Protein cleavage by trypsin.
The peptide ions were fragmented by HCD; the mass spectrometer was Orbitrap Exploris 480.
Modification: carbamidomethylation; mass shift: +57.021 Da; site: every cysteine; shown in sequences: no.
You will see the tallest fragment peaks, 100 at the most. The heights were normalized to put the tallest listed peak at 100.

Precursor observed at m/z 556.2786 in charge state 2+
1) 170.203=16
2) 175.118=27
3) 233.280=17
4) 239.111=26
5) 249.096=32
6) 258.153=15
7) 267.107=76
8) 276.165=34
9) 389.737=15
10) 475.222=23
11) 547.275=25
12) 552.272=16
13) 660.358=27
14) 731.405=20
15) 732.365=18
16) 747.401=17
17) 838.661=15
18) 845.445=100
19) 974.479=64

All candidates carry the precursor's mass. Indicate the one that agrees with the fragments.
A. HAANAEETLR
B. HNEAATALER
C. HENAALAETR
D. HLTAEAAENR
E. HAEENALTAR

C = HENAALAETR.

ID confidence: secure, 99%
Fragment ions:
m/z 845.45: y8
m/z 267.11: b2
m/z 974.48: y9
m/z 276.17: y2
m/z 249.10: b2-H2O
m/z 660.36: y6
m/z 175.12: y1
m/z 239.11: a2
m/z 547.28: parent-H2O++
m/z 731.41: y7
m/z 258.15: y2-H2O